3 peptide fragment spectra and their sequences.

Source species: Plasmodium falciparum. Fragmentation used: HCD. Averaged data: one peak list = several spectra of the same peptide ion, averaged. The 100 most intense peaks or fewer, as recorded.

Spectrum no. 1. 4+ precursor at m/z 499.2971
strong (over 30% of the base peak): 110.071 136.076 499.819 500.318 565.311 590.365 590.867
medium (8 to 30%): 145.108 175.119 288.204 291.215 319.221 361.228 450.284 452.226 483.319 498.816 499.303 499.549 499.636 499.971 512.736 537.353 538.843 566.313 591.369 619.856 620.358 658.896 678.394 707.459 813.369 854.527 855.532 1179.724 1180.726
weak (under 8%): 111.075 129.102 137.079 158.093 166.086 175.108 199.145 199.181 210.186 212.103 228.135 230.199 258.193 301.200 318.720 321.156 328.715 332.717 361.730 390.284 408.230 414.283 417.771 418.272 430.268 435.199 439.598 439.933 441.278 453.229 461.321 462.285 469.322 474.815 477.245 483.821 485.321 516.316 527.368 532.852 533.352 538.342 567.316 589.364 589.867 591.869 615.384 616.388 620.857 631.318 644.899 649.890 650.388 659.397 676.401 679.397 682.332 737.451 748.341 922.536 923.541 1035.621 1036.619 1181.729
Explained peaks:
175.119 → y1 +R
452.226 → y3 +NY
565.311 → y4 +L
678.394 → y5 +I
408.230 → y6(2+) +H
258.193 → b1 +[+144.1021]-L
328.715 → b4(2+) +LER
483.319 → b7(2+) +PLV
532.852 → b8(2+) +V
1179.724 → b9 +D
590.365 → b9(2+)
658.896 → b10(2+) +H
439.598 → b10(3+)
158.093 → y1-NH3
321.156 → y2-NH3
435.199 → y3-NH3
649.890 → b10-H2O(2+)
230.199 → a1
499.303 → p(4+)
199.145 → internal-VV
228.135 → internal-LN
110.071 → imm. H
136.076 → imm. Y
145.108 → intact tag
111.075 → imm. H iso1
137.079 → imm. Y iso1
439.933 → b10(3+) iso1
453.229 → y3 iso1
483.821 → b7(2+) iso1
499.549 → p(4+) iso1
533.352 → b8(2+) iso1
566.313 → y4 iso1
567.316 → y4 iso2
590.867 → b9(2+) iso1
591.369 → b9(2+) iso2
591.869 → b9(2+) iso3
650.388 → b10-H2O(2+) iso1
659.397 → b10(2+) iso1
679.397 → y5 iso1
1180.726 → b9 iso1
1181.729 → b9 iso2
Match: [+144.1021]-LLERPLVVDHILNYR
Confidence in the match: very strong, 99%
Formula: C89[13C]3H152N25[15N]O23
Matched intensity: 51%
Residues whose order the peaks leave open: L2-R4, P5-V7, N13-Y14

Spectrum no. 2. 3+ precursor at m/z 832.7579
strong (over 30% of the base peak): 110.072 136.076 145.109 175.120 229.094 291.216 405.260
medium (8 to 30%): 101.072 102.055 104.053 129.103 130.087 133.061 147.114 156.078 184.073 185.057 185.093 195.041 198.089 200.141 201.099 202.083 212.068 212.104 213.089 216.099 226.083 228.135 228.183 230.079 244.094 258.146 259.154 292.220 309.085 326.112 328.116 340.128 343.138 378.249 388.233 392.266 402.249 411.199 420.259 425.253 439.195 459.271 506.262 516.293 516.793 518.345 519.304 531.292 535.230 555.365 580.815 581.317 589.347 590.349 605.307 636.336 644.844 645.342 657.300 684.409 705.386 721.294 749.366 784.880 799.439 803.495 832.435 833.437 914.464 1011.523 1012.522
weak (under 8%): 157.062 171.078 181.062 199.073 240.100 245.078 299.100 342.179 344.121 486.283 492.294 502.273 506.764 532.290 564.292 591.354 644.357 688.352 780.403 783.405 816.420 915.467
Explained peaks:
291.216 → y1 +K[+144.1021]
405.260 → y2 +N
519.304 → y3 +N
705.386 → y4 +W
803.495 → b5
402.249 → b5(2+)
459.271 → b6(2+) +N
516.293 → b7(2+) +N
580.815 → b8(2+) +E
644.844 → b9(2+) +Q
388.233 → y2-NH3
502.273 → y3-NH3
688.352 → y4-NH3
816.420 → y5-NH3
636.336 → b9-NH3(2+)
344.121 → internal-DNN
101.072 → imm. Q
102.055 → imm. E
145.109 → intact tag
292.220 → y1 iso1
516.793 → b7(2+) iso1
581.317 → b8(2+) iso1
645.342 → b9(2+) iso1
Match: [+144.1021]-K[+144.1021]TGIDNNEQFNNQWNNK[+144.1021]
Confidence in the match: very strong, 99%
Formula: C99[13C]9H166N31[15N]3O34
Matched intensity: 31%
Residues whose order the peaks leave open: K1-D5, F10-Q13

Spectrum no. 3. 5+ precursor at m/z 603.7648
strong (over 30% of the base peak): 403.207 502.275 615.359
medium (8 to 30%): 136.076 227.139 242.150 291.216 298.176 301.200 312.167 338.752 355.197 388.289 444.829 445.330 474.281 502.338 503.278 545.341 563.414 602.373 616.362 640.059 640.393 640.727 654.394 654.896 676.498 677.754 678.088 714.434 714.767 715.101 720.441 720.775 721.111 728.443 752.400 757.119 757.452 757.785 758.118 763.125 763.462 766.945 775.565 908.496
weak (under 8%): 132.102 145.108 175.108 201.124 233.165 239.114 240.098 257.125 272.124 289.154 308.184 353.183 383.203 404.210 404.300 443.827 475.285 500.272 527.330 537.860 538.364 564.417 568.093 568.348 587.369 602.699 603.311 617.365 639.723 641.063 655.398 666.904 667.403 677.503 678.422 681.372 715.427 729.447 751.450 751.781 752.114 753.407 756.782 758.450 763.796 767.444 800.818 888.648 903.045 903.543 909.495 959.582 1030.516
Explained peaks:
291.216 → y1 +K[+144.1021]
563.414 → y2 +K[+144.1021]
676.498 → y3 +I
338.752 → y3(2+)
775.565 → y4 +V
388.289 → y4(2+)
888.648 → y5 +L
444.829 → y5(2+)
502.338 → y6(2+) +D
537.860 → y7(2+) +A
666.904 → y9(2+) +EE
766.945 → y11(2+) +AE
903.045 → y12(2+) +K[+144.1021]
959.582 → y13(2+) +L
640.059 → y13(3+)
677.754 → y14(3+) +L
720.441 → y15(3+) +Q
763.125 → y16(3+) +Q
800.818 → y17(3+) +I
403.207 → b3 +[+144.1021]-GSN
502.275 → b4 +V
615.359 → b5 +L
728.443 → b6 +I
474.281 → a4
587.369 → a5
242.150 → internal-IQ
257.125 → internal-QQ
145.108 → intact tag
404.210 → b3 iso1
445.330 → y5(2+) iso1
475.285 → a4 iso1
503.278 → b4 iso1
538.364 → y7(2+) iso1
564.417 → y2 iso1
616.362 → b5 iso1
617.365 → b5 iso2
640.393 → y13(3+) iso1
640.727 → y13(3+) iso2
641.063 → y13(3+) iso3
667.403 → y9(2+) iso1
677.503 → y3 iso1
678.088 → y14(3+) iso1
678.422 → y14(3+) iso2
720.775 → y15(3+) iso1
721.111 → y15(3+) iso2
729.447 → b6 iso1
763.462 → y16(3+) iso1
763.796 → y16(3+) iso2
767.444 → y11(2+) iso1
903.543 → y12(2+) iso1
Match: [+144.1021]-GSNVLIQQLLK[+144.1021]AEEEADLVIK[+144.1021]K[+144.1021]
Confidence in the match: very strong, 99%
Formula: C124[13C]12H236N32[15N]4O39
Matched intensity: 62%
Residues whose order the peaks leave open: G1-N3, A12-E13